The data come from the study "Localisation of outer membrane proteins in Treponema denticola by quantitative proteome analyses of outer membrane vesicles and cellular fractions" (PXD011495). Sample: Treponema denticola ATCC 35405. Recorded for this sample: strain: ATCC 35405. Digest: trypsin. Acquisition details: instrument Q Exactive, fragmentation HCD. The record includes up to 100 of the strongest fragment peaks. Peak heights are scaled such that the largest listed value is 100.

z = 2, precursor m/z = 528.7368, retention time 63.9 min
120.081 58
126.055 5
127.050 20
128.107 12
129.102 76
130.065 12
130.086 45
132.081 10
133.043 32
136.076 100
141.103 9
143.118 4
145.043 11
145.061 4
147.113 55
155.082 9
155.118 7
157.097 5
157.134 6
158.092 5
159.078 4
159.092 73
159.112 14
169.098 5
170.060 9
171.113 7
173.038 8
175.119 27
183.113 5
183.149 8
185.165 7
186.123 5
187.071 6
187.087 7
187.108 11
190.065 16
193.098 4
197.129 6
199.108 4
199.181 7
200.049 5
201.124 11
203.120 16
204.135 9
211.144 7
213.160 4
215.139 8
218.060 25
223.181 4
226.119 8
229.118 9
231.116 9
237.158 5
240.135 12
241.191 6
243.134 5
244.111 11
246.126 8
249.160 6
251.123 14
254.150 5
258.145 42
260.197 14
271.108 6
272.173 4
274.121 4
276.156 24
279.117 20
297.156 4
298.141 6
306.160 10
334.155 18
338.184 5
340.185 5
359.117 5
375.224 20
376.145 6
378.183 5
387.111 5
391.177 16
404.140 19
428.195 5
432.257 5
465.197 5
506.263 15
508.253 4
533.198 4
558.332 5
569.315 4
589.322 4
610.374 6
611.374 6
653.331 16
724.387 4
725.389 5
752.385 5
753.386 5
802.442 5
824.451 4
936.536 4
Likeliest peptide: C[+57.0215]GWFMVEK
Confidence in the match: firm
Mods: carbamidomethylation on C1
Error: +2.1 ppm
Explained intensity: 44%
Bonds covered: 6 of 7
Protein match: DNA topoisomerase 1 (topA, Q73NE5)
Precursor neutral mass: 1055.459 Da
Residues the ladder does not order: C1-G2
Peak annotations: 120.081 is imm. F; 129.102 is y1-H2O+; 130.086 is y1-NH3+; 133.043 is a1+; 147.113 is y1+; 159.092 is imm. W; 190.065 is a2+; 200.049 is b2-H2O+; 218.060 is b2+; 258.145 is y2-H2O+; 276.156 is y2+; 375.224 is y3+; 376.145 is a3+; 378.183 is internal-FMV; 391.177 is internal-GWF; 404.140 is b3+; 465.197 is internal-WFM; 506.263 is y4+; 533.198 is b4-H2O+; 653.331 is y5+